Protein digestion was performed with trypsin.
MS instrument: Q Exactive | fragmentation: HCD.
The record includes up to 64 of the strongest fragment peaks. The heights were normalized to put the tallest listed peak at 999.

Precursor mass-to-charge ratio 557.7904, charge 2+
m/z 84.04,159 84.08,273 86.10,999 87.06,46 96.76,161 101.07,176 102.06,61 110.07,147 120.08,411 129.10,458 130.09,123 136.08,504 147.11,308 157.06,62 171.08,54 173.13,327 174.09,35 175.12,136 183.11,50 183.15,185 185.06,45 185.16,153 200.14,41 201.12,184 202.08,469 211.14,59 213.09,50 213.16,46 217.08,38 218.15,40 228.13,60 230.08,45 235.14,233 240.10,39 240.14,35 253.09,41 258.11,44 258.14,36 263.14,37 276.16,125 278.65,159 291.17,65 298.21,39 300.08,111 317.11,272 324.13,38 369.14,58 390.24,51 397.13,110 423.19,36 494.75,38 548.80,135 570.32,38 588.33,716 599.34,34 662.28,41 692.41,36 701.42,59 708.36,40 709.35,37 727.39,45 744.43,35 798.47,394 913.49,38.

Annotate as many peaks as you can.
y1 +K 147.11; y3 +GS 291.17; y4 +V 390.24; y6 +PT 588.33; y7 +I 701.42; y8 +P 798.47; y9 +D 913.49; b2 +SN 202.08; b3 +D 317.11; y1-H2O 129.10; y1-NH3 130.09; y6-H2O 570.32; b2-NH3 185.06; b3-NH3 300.08; b4-NH3 397.13; a2 174.09; internal TV-CO 173.13; internal TV-H2O 183.11; internal PI-CO 183.15; internal TV 201.12; internal PI 211.14; internal DP 213.09; internal ND 230.08; internal TVG-H2O 240.14; internal TVG 258.14; imm K-NH3 84.08; imm L/I 86.10; imm N 87.06

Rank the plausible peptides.
SNDPIPTVGSK
Est. probability: 99%
Also possible: -

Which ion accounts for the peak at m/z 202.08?
Assignment for m/z 202.08: b2, i.e. the first 2 residues (SN), charge 1+.

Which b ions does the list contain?
b2 and b3.

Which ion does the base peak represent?
m/z 86.10 is identified as imm L/I, representing the immonium ion of leucine or isoleucine.

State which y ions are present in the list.
y1, y3, y4, y6, y7, y8 and y9.